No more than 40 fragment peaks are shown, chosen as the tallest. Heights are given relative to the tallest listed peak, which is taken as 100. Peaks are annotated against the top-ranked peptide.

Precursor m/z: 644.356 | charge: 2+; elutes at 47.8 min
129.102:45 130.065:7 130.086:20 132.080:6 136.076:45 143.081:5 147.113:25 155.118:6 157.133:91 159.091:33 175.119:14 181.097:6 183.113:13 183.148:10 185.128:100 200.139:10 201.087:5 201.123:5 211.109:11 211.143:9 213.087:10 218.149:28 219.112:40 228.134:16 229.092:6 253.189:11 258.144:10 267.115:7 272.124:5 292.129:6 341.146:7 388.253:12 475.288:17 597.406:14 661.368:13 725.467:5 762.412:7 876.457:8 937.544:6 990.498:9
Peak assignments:
ion	m/z
y1 +K	147.11
y2 +A	218.15
y4 +GI	388.25
y5 +S	475.29
y6 +W	661.37
y7 +T	762.41
y8 +N	876.46
y9 +N	990.50
b2 +IA	185.13
y1-18	129.10
y1-17	130.09
y2-18	200.14
y2-17	201.12
a2	157.13
int LN	228.13
int NN	229.09
int SGI	258.14
immonium W	159.09
Proposed peptide: IALNNTWSGIAK
Confidence: 99%
Mods: none
Formula: C58H94N16O17
Share of listed intensity explained: 65%
Backbone bonds with an ion: 9 of 11
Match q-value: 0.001
Neutral mass: 1286.697 Da
Residues the ladder does not order: I1-A2, G9-I10

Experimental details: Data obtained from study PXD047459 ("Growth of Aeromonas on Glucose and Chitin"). Species in the dataset: Aeromonas bestiarum and Aeromonas rivuli. Experimental condition: strain: DSM 13956; material: culture supernatant (secretome); medium: M9 minimal medium with amorphous chitin 0.5 g/L. Proteins were proteolysed with trypsin. MS/MS on Q Exactive HF, fragmentation by HCD.